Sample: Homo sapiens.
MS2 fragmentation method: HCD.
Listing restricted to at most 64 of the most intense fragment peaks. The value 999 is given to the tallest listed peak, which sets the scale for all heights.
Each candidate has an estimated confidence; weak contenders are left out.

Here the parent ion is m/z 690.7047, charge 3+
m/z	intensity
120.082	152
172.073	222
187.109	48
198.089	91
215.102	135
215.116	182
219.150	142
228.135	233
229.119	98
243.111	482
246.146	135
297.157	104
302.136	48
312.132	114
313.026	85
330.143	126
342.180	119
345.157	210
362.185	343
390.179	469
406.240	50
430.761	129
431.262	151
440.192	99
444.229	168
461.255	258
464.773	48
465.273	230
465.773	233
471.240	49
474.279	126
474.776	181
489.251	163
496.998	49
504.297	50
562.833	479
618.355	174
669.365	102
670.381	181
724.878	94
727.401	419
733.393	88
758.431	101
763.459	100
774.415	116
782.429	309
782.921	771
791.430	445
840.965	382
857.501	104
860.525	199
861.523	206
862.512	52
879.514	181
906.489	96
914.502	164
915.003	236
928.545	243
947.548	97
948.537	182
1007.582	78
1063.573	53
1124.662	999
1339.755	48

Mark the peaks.
immonium F (120.082), b3 (172.073), a4 (215.116), y2-H2O (228.135), y2-NH3 (229.119), b4 (243.111), y2 (246.146), internal-QNS-H2O (312.132), internal-QNS (330.143), internal-VQN (342.180), a5 (362.185), b5 (390.179), y4 (431.262), a6 (461.255), y10^2 (464.773), b6-H2O (471.240), b6 (489.251), y12^2 (562.833), y13-NH3^2 (618.355), y14^2 (670.381), y15^2 (727.401), y8 (758.431), y16-H2O^2 (782.429), y16-NH3^2 (782.921), y16^2 (791.430), y17^2 (840.965), y9 (857.501), y18^2 (914.502), y18^2 iso1 (915.003), y10 (928.545), y12 (1124.662), y14 (1339.755)

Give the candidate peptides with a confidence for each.
GGGAFVQNSQPVAVRGGGGKQV (99%)

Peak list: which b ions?
b3, b4, b5 and b6.

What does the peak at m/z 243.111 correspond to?
The annotation at m/z 243.111 is b4, which stands for the first 4 residues (GGGA), charge 1+.

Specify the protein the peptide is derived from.
Kinesin-1 heavy chain (KIF5B, P33176), residues 942 to 963.

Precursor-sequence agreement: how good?
From the calculated m/z, 690.6995, an error of +7.5 ppm follows.